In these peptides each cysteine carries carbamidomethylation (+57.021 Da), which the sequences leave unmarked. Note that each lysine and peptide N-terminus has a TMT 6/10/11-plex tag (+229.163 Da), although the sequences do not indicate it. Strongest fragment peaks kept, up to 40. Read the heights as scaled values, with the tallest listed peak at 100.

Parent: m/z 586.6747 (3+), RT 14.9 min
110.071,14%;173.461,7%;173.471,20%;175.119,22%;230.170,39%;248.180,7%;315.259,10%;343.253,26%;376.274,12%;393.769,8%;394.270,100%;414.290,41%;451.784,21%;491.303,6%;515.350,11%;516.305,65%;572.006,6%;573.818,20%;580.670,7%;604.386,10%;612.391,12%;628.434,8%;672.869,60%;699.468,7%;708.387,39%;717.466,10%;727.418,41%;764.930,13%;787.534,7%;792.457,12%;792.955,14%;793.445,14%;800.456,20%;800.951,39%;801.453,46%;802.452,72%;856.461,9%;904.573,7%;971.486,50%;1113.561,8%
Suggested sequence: LAPTN[Deamidated]EDAAIKR
Probability correct: 99%
Mods: deamidation on N5
Chemical formula: C71[13C]8H134N18[15N]2O24
Matched intensity: 67%
Bond coverage: 8 of 11
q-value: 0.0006
Protein's organism: Chaetomium thermophilum
Order taken from the database: P3-T4, I10-K11
Annotation: 175.119 (y1), 230.170 (cleaved tag), 315.259 (a1), 343.253 (b1), 394.270 (y5++), 414.290 (b2), 451.784 (y6++), 515.350 (y2-NH3), 516.305 (y7++), 573.818 (y8++), 580.670 (prec-H2O+++), 612.391 (b4), 628.434 (y3-NH3), 672.869 (y10++), 699.468 (y4-NH3), 708.387 (y11++), 727.418 (b5), 787.534 (y5), 792.457 (b11++), 792.955 (b11++ iso1), 856.461 (b6), 971.486 (b7), 1113.561 (b9)

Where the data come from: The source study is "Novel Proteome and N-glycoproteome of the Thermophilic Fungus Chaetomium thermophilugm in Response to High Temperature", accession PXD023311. The sample derives from Thermochaetoides thermophila. Experimental condition: strain: CGMCC 3.17990; material: mycelium; medium: CCM medium; time: 3 days growth; temperature: 30, 50 and 55 °C mixed in one TMT set; fraction: 13. Protease for the digest: trypsin. Instrument = Q Exactive Plus; fragmentation = HCD.